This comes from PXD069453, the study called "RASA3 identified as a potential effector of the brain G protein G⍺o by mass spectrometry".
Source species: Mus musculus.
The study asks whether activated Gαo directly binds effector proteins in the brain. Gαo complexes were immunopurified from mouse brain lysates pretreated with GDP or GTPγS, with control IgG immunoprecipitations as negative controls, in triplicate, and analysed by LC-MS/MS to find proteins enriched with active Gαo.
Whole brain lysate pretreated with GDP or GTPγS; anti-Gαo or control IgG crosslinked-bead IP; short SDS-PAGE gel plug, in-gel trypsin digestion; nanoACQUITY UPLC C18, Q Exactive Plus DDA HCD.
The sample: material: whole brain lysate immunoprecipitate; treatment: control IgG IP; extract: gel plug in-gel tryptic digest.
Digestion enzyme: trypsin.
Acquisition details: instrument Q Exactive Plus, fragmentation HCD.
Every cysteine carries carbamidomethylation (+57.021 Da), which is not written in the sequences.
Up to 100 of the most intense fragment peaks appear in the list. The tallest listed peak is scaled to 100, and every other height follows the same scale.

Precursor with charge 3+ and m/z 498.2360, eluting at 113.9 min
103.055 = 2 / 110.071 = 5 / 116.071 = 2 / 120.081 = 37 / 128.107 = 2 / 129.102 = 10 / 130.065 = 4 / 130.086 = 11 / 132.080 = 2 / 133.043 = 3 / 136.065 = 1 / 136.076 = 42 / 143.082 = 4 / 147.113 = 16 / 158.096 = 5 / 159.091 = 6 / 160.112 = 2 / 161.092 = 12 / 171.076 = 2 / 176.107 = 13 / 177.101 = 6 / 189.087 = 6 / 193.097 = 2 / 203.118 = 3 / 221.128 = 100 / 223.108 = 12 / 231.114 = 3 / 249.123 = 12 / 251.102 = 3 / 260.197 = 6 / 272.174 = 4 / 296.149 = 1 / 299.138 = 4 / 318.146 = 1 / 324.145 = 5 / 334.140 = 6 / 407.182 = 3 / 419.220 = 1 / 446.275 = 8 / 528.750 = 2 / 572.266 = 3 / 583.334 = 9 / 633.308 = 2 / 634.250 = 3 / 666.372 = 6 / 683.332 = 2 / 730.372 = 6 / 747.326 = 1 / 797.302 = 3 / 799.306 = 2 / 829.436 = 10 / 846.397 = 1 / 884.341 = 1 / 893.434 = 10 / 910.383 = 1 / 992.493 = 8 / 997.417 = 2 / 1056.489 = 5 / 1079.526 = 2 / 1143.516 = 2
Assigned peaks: y1 at 147.113, y6 at 893.434, y7 at 1056.489, y7(2+) at 528.750, y8 at 1143.516, y8(2+) at 572.266, b2 at 249.123, y1-H2O at 129.102, y1-NH3 at 130.086, y6-CH4SO at 829.436, y7-CH4SO at 992.493, y8-CH4SO at 1079.526, b2-H2O at 231.114, a2 at 221.128, internal-TS-CO at 161.092, internal-TS-H2O at 171.076, internal-TS at 189.087, internal-SY-CO at 223.108, internal-SY at 251.102, Imm-F at 120.081, Imm-Y at 136.076, Imm-W at 159.091
Top candidate: TFTSYWM[Oxidation]QWVK
Match probability: 75%
Other contenders: TFTSYW[Oxidation]MQWVK 10%; TFTSYWMQW[Oxidation]VK 10%
Localization is not certain.